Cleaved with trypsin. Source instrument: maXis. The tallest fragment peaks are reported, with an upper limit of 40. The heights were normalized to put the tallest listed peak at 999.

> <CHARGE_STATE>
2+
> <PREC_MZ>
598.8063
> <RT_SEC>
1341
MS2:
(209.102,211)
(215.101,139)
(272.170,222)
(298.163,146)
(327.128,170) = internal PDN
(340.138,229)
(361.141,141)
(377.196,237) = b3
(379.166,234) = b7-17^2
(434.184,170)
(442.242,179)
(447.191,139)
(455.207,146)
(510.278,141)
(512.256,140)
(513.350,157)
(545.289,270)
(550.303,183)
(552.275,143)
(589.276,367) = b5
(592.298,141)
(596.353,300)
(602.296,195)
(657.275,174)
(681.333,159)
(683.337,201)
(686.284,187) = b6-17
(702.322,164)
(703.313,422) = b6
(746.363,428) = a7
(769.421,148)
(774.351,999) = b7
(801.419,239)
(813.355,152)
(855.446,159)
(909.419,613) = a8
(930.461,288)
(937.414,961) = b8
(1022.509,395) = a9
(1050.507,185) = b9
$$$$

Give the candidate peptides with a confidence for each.
YGRPDNAYLK [99%]

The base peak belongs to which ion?
m/z 774.351: b7, the first 7 residues (YGRPDNA), charge 1+.